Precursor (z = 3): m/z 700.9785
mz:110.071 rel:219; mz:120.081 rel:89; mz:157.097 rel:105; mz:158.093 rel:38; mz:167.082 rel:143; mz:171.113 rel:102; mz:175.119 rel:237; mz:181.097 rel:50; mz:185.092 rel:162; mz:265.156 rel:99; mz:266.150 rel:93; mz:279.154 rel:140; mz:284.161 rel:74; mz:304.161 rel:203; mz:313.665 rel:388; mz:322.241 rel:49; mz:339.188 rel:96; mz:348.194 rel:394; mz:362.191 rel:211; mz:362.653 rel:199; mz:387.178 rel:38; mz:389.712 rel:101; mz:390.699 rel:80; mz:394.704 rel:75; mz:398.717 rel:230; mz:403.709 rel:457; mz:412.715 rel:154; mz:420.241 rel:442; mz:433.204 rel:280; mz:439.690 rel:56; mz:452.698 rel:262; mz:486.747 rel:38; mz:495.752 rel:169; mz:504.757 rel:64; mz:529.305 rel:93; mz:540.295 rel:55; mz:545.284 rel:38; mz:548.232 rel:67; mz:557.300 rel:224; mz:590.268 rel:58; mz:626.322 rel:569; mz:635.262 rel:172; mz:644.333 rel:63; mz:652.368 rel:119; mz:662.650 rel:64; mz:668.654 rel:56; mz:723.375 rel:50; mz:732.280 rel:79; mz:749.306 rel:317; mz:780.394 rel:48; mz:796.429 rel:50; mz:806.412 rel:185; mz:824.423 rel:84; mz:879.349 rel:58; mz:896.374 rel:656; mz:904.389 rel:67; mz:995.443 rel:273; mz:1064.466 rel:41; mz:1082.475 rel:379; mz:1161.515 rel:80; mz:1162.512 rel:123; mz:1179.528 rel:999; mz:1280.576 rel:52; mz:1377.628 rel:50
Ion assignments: [(175.12, "y1 +R"), (304.16, "y2 +E"), (433.20, "y3 +E"), (548.23, "y4 +D"), (635.26, "y5 +S"), (749.31, "y6 +N"), (896.37, "y7 +F"), (995.44, "y8 +V"), (1082.48, "y9 +S"), (1179.53, "y10 +P"), (590.27, "y10^2"), (1280.58, "y11 +T"), (1377.63, "y12 +P"), (420.24, "b1 +[TMTpro]-D"), (557.30, "b2 +H"), (279.15, "b2^2"), (362.65, "b3^2 +S[Phospho]"), (158.09, "y1-NH3"), (732.28, "y6-NH3"), (879.35, "y7-NH3"), (439.69, "y7-H2O^2"), (1064.47, "y9-H2O"), (1161.52, "y10-H2O"), (626.32, "b3-H3PO4"), (313.67, "b3-H3PO4^2"), (723.38, "b4-H3PO4"), (362.19, "b4-H3PO4^2"), (824.42, "b5-H3PO4"), (904.39, "b5-H2O"), (412.72, "b5-H3PO4^2"), (452.70, "b5-H2O^2"), (504.76, "b7-H3PO4^2"), (529.31, "a2"), (157.10, "PS-CO internal"), (167.08, "PS-H2O internal"), (185.09, "PS internal"), (266.15, "PSV-H2O internal"), (284.16, "PSV internal"), (110.07, "immonium H"), (120.08, "immonium F")]
Ranking:
1) [TMTpro]-DHS[Phospho]PTPSVFNSDEER	high
Chemical formula: C79[13C]7H131N22[15N]2O35P; Calculated monoisotopic mass: 2099.9122 Da; Error: +0.7 ppm; Share of listed intensity explained: 74%; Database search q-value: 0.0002

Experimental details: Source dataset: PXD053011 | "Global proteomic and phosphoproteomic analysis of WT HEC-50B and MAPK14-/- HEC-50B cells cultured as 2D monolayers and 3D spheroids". The analysed material came from Homo sapiens. Sample details: strain: HEC-50B; material: cells; time: 12 days culture; extract: phosphopeptides (Fe-NTA enrichment); mixed conditions: wild type and MAPK14 knockout, 2D monolayer and 3D spheroid; fraction: 3. Peptides were produced with trypsin as the protease. Which instrument and fragmentation? Orbitrap Exploris 480 and HCD.